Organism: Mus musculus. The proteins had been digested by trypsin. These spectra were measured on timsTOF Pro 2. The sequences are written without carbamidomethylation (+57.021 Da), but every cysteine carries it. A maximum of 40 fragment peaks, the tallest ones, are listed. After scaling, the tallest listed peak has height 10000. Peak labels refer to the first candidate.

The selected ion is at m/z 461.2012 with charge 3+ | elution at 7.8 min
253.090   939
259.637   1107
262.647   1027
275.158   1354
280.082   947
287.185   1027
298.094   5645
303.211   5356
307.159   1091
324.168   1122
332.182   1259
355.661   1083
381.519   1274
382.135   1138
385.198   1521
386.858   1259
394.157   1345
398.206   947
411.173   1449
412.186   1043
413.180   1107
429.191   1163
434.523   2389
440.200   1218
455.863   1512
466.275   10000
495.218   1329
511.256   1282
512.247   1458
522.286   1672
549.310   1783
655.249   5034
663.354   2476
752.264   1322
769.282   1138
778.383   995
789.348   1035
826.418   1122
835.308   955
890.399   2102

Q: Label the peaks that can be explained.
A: 303.211: y2 +KR, 466.275: y3 +Y, 307.159: y4++ +M[+15.9949], 298.094: b2 +CH, 411.173: b3 +L, 655.249: b5 +ED, 769.282: b6 +N, 549.310: y4-CH4SO, 275.158: y4-CH4SO++, 663.354: y5-CH4SO, 355.661: y5-NH3++, 413.180: y6-NH3++, 280.082: b2-H2O, 752.264: b6-NH3, 495.218: internal HLED

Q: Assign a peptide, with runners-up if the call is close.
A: {"CHLEDNM[+15.9949]YKR": "99%"}

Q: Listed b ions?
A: b2, b3, b5 and b6.